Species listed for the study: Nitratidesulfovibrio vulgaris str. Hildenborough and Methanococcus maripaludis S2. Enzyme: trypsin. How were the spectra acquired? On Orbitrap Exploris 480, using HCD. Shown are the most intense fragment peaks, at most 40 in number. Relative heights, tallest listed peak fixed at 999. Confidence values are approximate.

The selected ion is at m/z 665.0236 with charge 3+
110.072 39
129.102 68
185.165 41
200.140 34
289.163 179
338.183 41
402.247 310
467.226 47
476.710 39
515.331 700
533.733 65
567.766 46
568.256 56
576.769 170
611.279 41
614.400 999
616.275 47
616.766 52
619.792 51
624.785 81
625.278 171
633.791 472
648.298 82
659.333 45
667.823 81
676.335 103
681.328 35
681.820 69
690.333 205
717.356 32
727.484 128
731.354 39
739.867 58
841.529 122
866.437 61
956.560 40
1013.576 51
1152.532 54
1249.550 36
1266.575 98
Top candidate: LSHEKAAENGDNIVIIGGR, 99%
Mods: none; Chemical formula: C84H141N27O29; Calculated monoisotopic mass: 1992.0389 Da; Precursor mass error: +5.1 ppm; Intensity explained: 85%; Cleavages seen: 11 of 18; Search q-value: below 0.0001; Protein match: Phosphoribosylformylglycinamidine synthase subunit PurL (purL, Q6M0T9); Protein's organism: Methanococcus maripaludis; Measured neutral mass: 1992.049 Da; Order not fixed by the main ion series: L1-H3, K5-E8, G17-R19
Fragment matches:
110.072 39 imm(H)
129.102 68 unassigned
185.165 41 unassigned
200.140 34 KA internal
289.163 179 y3
338.183 41 b3
402.247 310 y4
467.226 47 b4
476.710 39 unassigned
515.331 700 y5
533.733 65 unassigned
567.766 46 b11-H2O++
568.256 56 b11-NH3++
576.769 170 b11++
611.279 41 unassigned
614.400 999 y6
616.275 47 unassigned
616.766 52 unassigned
619.792 51 unassigned
624.785 81 b12-H2O++
625.278 171 b12-NH3++
633.791 472 b12++
648.298 82 unassigned
659.333 45 unassigned
667.823 81 unassigned
676.335 103 unassigned
681.328 35 b13-H2O++
681.820 69 b13-NH3++
690.333 205 b13++
717.356 32 unassigned
727.484 128 y7
731.354 39 b14-NH3++
739.867 58 b14++
841.529 122 y8
866.437 61 b8
956.560 40 y9
1013.576 51 y10
1152.532 54 b11
1249.550 36 b12-NH3
1266.575 98 b12